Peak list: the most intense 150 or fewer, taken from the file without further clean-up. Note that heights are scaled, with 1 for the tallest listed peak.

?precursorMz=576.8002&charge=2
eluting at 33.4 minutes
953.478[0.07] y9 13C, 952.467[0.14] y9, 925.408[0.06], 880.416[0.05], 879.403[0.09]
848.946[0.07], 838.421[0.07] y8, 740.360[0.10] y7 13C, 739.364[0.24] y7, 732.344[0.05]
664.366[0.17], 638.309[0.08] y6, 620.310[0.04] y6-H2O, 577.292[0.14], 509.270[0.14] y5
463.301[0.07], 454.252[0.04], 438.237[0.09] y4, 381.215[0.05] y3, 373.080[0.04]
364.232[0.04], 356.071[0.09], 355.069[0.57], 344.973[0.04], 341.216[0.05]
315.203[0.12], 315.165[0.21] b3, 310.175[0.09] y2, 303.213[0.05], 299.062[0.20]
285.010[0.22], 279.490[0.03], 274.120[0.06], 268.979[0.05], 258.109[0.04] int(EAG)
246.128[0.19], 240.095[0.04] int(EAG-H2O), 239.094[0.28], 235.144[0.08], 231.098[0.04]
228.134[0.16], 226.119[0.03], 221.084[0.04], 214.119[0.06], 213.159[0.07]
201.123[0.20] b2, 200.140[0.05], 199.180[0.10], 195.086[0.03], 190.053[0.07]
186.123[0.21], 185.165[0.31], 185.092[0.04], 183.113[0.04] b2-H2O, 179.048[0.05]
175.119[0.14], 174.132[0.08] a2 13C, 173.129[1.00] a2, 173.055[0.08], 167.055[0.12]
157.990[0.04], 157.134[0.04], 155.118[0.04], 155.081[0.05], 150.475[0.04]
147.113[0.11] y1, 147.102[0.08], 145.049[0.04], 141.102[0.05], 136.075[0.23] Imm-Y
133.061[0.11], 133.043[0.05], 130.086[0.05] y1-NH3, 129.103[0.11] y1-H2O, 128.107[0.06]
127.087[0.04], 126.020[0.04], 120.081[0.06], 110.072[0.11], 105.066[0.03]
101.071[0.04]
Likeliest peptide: SINVTEAGAYK
Confidence: 0.99
PTMs: none | Chemical formula: C50H81N13O18 | Calculated monoisotopic mass: 1151.5823 Da | Precursor error: +3.1 ppm | Bond coverage: 9 of 10 | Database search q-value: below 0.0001 | Protein: Nephrocystin 3-like N-terminal domain-containing protein (CHLRE_12g512750v5, A0A2K3D2H6) | Residues: 658-668 | Taxon: Chlamydomonas reinhardtii | Order not fixed by the main ion series: S1-I2

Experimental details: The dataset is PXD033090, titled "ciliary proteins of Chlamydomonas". The sample was taken from Chlamydomonas reinhardtii. Experimental condition: strain: 21gr (CC-1690, mt+); genotype: wild type; material: cilia. The protease used was trypsin. Spectra from Q Exactive HF, fragmentation method HCD.